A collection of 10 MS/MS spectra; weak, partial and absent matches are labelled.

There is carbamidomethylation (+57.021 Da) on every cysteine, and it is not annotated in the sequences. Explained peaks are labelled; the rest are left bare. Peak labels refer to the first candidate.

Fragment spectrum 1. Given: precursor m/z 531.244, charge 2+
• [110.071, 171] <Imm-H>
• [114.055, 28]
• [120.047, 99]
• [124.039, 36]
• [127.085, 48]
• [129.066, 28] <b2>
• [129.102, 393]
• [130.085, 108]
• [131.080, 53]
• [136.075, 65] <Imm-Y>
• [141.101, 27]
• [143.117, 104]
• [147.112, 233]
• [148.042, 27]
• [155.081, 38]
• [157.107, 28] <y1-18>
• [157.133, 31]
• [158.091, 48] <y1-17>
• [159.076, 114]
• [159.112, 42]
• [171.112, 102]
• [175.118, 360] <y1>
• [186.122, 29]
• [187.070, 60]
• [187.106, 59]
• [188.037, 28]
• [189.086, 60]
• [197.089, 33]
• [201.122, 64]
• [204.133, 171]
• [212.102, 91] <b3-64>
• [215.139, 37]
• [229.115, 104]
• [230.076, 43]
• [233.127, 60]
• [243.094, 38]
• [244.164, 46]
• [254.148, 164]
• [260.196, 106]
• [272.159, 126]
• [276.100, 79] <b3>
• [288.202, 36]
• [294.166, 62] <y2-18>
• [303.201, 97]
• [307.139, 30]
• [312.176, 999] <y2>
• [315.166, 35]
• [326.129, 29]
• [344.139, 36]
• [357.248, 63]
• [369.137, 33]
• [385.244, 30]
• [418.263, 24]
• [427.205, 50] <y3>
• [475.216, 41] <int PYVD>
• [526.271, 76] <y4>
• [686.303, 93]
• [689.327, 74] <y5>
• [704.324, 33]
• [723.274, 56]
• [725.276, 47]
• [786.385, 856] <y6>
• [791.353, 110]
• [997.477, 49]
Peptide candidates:
  AGM[Oxidation]PYVDHR 99%
Theoretical neutral mass: 1060.4760 Da

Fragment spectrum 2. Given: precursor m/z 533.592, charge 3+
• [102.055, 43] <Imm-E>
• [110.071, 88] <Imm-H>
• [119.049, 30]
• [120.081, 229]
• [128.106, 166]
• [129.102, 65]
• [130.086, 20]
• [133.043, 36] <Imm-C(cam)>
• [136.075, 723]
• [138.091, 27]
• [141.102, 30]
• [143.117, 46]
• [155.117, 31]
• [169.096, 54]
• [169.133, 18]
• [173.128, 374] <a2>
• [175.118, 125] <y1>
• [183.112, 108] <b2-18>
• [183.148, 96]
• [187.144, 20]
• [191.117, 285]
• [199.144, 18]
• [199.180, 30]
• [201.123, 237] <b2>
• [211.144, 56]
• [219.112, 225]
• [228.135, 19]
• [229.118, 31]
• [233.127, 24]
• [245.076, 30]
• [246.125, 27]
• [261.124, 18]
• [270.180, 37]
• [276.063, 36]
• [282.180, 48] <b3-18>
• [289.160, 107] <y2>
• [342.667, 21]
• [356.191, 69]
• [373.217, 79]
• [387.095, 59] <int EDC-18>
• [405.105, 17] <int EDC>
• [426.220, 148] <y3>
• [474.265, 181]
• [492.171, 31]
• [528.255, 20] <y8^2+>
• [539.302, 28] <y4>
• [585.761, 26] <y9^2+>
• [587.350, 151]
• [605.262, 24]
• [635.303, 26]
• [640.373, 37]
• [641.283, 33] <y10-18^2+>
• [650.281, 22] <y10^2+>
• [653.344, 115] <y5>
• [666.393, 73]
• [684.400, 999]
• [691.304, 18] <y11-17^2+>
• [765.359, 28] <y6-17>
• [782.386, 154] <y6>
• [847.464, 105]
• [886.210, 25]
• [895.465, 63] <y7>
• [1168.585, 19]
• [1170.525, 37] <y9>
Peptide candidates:
  VTVEDCLENIHNR 99%
Theoretical neutral mass: 1597.7519 Da

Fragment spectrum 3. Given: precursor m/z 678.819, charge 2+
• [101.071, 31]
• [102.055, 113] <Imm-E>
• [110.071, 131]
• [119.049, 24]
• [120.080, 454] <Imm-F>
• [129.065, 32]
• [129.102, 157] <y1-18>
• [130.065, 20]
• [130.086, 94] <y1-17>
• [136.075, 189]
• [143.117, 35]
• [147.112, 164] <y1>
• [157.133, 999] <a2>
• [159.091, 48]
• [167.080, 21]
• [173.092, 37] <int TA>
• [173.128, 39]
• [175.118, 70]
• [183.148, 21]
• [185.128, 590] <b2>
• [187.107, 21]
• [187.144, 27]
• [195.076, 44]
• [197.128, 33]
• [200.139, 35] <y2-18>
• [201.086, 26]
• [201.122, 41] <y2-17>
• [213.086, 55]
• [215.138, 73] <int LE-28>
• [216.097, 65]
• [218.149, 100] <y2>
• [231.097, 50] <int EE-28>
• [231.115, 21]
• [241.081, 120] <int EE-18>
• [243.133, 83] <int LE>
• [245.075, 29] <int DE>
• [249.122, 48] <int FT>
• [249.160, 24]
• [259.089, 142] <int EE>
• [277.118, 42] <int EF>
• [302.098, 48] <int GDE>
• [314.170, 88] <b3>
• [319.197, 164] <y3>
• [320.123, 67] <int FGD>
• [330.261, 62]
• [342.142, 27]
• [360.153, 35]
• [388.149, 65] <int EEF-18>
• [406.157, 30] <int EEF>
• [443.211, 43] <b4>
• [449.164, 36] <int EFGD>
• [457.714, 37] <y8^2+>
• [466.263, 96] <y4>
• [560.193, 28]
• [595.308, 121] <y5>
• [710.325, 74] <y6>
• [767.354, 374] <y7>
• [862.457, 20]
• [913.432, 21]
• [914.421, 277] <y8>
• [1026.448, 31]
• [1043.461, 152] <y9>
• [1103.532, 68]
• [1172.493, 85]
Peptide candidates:
  ALEEFGDEFTAK 99%
Theoretical neutral mass: 1355.6245 Da

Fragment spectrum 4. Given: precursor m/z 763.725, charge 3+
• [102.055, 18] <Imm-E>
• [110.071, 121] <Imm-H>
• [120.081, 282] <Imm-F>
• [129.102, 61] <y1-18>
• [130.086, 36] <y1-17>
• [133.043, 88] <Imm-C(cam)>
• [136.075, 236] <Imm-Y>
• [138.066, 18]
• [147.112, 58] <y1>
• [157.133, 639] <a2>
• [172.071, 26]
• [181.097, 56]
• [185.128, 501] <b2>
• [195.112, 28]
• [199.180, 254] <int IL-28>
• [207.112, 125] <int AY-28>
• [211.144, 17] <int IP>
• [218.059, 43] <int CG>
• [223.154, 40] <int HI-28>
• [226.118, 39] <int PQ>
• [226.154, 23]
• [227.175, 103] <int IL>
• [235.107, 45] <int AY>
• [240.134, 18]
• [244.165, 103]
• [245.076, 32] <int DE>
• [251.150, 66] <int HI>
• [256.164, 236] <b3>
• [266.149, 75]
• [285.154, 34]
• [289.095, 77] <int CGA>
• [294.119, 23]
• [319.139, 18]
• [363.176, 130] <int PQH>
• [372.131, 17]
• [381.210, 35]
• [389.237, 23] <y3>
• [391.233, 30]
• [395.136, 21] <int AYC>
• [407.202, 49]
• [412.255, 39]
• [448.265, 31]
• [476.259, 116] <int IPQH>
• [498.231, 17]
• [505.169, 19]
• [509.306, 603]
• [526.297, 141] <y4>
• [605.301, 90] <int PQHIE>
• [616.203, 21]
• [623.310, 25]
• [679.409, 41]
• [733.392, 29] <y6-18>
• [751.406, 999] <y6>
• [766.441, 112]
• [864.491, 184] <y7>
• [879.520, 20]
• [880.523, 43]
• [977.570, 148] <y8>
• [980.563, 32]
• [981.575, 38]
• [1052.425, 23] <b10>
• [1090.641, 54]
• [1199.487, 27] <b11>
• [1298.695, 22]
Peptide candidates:
  AIAYCGATDEFILIPQHIEK 99%
Theoretical neutral mass: 2288.1511 Da

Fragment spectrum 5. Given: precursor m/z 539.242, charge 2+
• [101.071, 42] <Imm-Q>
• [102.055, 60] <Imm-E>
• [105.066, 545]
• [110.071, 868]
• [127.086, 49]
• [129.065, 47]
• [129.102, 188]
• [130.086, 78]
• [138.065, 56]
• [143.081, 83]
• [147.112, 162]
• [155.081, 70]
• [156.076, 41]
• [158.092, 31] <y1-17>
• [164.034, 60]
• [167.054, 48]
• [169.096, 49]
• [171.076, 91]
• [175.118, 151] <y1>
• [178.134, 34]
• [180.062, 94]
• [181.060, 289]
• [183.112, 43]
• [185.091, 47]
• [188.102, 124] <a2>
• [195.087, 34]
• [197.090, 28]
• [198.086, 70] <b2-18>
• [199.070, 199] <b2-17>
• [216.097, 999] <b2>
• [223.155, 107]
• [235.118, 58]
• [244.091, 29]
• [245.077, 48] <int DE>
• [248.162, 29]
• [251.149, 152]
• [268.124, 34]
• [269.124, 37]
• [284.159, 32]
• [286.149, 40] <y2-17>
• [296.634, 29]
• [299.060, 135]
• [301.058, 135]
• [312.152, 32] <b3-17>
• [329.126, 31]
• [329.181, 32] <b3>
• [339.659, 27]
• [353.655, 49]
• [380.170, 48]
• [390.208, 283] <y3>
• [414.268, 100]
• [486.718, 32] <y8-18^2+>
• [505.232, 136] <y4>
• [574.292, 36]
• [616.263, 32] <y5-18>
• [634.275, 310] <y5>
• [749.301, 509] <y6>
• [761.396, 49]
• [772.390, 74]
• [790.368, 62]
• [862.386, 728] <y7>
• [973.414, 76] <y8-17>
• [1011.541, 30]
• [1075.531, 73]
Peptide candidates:
  SQLDEDSQR 99%
Theoretical neutral mass: 1076.4734 Da

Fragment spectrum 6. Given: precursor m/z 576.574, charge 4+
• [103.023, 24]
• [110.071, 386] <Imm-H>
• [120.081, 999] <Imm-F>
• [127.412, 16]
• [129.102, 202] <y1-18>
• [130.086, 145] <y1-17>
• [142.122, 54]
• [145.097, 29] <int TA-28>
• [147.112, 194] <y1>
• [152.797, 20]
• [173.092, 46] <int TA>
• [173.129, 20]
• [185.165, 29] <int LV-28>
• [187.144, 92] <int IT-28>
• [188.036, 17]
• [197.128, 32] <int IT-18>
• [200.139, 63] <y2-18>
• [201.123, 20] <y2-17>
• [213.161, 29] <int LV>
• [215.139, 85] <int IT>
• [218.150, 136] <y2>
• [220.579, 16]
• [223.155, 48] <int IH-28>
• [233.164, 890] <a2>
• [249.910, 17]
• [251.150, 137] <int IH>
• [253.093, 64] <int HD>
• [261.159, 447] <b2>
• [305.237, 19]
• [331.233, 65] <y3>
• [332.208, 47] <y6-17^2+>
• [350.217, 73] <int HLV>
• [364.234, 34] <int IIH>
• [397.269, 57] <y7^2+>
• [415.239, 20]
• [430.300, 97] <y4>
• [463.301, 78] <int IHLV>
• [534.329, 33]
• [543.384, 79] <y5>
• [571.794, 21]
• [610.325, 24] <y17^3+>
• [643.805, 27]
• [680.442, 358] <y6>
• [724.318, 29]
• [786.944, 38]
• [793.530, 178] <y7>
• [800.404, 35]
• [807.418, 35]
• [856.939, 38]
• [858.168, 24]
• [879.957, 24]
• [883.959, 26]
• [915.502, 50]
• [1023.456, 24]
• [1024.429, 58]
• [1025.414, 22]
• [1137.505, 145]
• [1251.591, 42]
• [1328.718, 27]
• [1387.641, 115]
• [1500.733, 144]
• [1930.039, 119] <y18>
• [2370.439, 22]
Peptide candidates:
  IFITAGEHDLADNIIHLVLAK 99%
Theoretical neutral mass: 2302.2685 Da

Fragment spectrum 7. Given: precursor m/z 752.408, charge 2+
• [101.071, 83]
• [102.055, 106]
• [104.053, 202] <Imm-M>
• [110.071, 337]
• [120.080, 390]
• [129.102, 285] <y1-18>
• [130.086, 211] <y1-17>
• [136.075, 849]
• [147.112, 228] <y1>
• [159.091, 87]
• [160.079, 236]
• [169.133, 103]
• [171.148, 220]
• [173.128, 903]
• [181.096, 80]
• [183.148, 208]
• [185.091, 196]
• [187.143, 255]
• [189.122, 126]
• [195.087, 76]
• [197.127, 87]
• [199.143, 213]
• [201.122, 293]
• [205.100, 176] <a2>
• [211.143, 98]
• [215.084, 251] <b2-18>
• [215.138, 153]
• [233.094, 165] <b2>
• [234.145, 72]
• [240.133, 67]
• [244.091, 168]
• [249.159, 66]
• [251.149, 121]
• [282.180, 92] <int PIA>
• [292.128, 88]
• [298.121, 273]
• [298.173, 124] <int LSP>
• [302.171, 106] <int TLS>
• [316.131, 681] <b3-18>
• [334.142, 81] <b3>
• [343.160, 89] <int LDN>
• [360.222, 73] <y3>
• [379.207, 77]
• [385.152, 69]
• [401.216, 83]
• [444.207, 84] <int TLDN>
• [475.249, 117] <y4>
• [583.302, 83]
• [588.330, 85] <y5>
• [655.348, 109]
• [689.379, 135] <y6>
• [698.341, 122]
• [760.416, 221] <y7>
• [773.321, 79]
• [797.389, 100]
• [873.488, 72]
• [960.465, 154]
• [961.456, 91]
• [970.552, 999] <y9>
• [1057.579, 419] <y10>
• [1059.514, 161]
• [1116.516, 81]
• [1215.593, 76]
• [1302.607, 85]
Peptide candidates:
  MTTLSPIATLDNVK 99%
Theoretical neutral mass: 1502.8014 Da

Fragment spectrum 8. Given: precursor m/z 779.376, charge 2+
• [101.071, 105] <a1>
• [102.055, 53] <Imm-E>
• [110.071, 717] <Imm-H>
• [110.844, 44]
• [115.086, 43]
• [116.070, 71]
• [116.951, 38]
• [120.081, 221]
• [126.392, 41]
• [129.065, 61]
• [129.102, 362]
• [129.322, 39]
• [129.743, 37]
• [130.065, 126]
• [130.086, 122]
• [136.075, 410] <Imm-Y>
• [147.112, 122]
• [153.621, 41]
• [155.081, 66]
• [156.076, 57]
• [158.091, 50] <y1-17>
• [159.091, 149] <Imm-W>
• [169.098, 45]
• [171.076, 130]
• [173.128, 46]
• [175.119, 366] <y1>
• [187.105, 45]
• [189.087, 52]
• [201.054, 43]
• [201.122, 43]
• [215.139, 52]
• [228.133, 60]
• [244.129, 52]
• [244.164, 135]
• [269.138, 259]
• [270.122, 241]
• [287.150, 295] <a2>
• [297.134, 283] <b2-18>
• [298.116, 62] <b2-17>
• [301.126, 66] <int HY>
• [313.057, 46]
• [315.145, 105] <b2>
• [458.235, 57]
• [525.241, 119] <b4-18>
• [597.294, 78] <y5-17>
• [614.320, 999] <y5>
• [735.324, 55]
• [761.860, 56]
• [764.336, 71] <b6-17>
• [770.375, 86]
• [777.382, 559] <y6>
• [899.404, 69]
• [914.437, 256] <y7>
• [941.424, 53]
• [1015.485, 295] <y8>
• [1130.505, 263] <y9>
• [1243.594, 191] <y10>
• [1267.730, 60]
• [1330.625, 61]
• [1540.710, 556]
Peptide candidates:
  QWLDTHYPNVER 99%
Theoretical neutral mass: 1556.7372 Da

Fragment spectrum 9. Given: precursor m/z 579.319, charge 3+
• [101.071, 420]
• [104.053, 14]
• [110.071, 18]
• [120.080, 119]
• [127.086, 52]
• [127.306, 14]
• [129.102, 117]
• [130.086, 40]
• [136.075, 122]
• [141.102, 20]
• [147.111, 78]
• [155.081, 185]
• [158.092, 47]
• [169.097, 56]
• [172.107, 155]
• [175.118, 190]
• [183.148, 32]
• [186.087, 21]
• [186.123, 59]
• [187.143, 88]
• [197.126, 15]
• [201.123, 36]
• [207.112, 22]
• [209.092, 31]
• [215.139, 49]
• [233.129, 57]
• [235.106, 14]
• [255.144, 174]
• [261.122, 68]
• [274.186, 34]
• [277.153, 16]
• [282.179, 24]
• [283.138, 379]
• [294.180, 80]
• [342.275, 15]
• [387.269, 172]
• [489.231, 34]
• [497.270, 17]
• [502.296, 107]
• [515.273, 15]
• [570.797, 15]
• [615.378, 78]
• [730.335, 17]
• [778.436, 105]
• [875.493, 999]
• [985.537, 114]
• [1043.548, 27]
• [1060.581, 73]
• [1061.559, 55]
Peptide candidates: no reliable match

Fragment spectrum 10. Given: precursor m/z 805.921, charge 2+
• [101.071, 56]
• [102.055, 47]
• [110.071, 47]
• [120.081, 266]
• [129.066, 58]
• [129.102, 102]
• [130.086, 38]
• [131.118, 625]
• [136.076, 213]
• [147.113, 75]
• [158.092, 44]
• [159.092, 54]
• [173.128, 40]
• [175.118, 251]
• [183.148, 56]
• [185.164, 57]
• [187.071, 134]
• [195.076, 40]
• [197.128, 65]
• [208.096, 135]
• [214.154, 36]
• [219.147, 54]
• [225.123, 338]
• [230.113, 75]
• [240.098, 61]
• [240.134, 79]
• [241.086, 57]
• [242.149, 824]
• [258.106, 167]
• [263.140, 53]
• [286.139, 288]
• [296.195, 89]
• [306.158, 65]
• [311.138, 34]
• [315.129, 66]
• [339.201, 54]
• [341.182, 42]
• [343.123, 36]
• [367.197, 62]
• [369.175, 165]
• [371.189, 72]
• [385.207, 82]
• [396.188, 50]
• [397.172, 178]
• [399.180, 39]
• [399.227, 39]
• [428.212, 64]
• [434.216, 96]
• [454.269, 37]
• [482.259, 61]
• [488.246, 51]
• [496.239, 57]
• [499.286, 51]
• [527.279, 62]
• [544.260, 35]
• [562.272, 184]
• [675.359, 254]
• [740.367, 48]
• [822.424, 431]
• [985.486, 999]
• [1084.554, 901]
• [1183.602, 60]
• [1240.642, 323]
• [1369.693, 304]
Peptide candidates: unidentified

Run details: Digest: trypsin. These spectra were measured on Q Exactive. The software merged each recognised isotope cluster into one peak at charge 1.